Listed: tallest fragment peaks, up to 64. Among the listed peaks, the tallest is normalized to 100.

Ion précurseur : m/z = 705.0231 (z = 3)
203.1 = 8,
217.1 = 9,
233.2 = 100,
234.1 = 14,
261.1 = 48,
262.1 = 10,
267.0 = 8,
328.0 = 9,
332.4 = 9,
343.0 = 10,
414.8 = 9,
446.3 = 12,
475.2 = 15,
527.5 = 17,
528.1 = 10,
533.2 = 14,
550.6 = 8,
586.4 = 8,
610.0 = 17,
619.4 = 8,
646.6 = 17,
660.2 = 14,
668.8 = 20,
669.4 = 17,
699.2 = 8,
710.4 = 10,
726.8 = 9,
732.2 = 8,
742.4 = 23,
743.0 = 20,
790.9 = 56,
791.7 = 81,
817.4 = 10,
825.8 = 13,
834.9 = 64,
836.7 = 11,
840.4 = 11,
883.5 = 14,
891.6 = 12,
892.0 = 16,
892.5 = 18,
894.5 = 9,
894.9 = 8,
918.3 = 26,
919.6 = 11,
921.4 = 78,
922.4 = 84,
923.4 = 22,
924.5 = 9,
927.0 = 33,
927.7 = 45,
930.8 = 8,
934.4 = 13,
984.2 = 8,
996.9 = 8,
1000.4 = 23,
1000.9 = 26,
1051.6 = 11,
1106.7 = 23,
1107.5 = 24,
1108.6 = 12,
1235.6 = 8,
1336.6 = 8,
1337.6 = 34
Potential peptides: {"LFANSPFTEGKPNGFLSMR": "99%"}
Theoretical neutral mass: 2112.0462 Da | Precursor mass error: +0.6 ppm | Intensity explained: 35% | Order not fixed by the main ion series: N4-S5, E9-K11, P12-N13, G14-R19
Labelled peaks: [(710.4, "y6"), (921.4, "y8"), (1235.6, "y11"), (1336.6, "y12"), (668.8, "y12++"), (742.4, "y13++"), (790.9, "y14++"), (891.6, "y16++"), (927.0, "y17++"), (1000.9, "y18++"), (261.1, "b2"), (533.2, "b5"), (233.2, "a2"), (446.3, "b4 or y12+++"), (699.2, "prec-H2O+++")]

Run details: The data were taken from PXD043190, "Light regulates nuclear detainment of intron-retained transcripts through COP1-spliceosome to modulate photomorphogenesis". This sample is of Arabidopsis thaliana origin. Sample details: genotype: DCS6 overexpression (YFP tag); treatment: immunoprecipitation bait DCS6 (YFP tag). Protease: trypsin. MS instrument: Orbitrap Fusion | fragmentation: HCD. Fragment m/z values are accurate only to about 0.5.